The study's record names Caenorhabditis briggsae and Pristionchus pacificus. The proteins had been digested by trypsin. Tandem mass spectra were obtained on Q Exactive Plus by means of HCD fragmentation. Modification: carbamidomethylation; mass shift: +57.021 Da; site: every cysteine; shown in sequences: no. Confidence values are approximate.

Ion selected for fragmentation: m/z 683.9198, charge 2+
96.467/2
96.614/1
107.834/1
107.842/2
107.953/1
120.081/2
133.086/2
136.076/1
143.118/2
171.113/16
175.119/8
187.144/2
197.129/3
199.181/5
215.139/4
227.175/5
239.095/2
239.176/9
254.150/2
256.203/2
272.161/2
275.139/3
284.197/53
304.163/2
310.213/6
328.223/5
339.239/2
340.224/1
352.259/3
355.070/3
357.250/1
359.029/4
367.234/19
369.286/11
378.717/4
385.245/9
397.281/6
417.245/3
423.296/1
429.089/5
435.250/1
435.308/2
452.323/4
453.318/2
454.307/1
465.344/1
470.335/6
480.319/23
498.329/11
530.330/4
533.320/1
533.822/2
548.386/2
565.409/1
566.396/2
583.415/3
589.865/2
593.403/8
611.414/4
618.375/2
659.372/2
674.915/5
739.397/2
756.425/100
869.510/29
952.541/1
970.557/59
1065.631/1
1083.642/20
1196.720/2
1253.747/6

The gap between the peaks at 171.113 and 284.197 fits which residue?
The separation is 113.084, consistent with leucine or isoleucine (L/I) at residue mass 113.084.

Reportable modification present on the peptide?
No modification to report.

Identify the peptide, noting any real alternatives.
1) IGLLTLPEILER - near certain, 99%

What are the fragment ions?
m/z 143.118: a2
m/z 171.113: b2
m/z 175.119: y1
m/z 187.144: internal-LT-CO
m/z 197.129: internal-LT-H2O
m/z 199.181: internal-LL-CO
m/z 215.139: internal-LT
m/z 227.175: internal-LL
m/z 256.203: a3
m/z 284.197: b3
m/z 304.163: y2
m/z 310.213: internal-LLT-H2O
m/z 328.223: internal-LLT
m/z 369.286: a4
m/z 378.717: y6++
m/z 385.245: internal-GLLT
m/z 397.281: b4
m/z 417.245: y3
m/z 470.335: a5
m/z 480.319: b5-H2O
m/z 498.329: b5
m/z 530.330: y4
m/z 533.320: y9-H2O++
m/z 533.822: y9-H2O++ isotope
m/z 583.415: a6
m/z 589.865: y10-H2O++
m/z 593.403: b6-H2O
m/z 611.414: b6
m/z 618.375: y11-H2O++
m/z 659.372: y5
m/z 674.915: prec-H2O++
m/z 739.397: y6-NH3
m/z 756.425: y6
m/z 869.510: y7
m/z 952.541: y8-H2O
m/z 970.557: y8
m/z 1065.631: y9-H2O
m/z 1083.642: y9
m/z 1196.720: y10
m/z 1253.747: y11

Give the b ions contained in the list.
b2, b3, b4, b5 and b6.